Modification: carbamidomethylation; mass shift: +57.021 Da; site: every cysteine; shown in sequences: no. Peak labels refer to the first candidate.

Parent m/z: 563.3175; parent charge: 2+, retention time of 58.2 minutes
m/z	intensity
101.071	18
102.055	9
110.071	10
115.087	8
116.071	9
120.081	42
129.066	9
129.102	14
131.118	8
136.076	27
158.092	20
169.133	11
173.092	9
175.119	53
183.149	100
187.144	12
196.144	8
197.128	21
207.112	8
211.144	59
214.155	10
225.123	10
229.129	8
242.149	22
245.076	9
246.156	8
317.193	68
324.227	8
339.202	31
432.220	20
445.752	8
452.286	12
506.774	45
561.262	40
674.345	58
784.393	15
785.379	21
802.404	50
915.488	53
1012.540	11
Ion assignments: 101.07 (Imm-Q), 102.06 (Imm-E), 158.09 (y1-NH3), 175.12 (y1), 183.15 (a2), 211.14 (b2), 214.16 (internal LQ-CO), 229.13 (y2-NH3), 242.15 (internal LQ), 245.08 (internal ED), 246.16 (y2), 317.19 (y3), 324.23 (b3), 339.20 (internal PLQ), 432.22 (y4), 452.29 (b4), 506.77 (y9(2+)), 561.26 (y5), 674.35 (y6), 784.39 (y7-H2O), 785.38 (y7-NH3), 802.40 (y7), 915.49 (y8), 1012.54 (y9)
Peptide matches:
1. LPLQIEDAAR | secure
Modifications: none
Formula: C49H84N14O16
Monoisotopic mass: 1124.6190 Da
Precursor error: +1.3 ppm
Intensity explained: 78%
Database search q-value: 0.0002
Organism: Brugia malayi
Residues whose order the peaks leave open: none

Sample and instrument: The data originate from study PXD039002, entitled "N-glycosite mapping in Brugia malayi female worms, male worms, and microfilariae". organism=Brugia malayi. Sample details: material: microfilariae; time: microfilariae; treatment: PNGase F deglycosylation in 18O water; extract: total tryptic peptides (no enrichment). Protease for the digest: trypsin. Peptides were fragmented with HCD and the spectra were recorded on Q Exactive.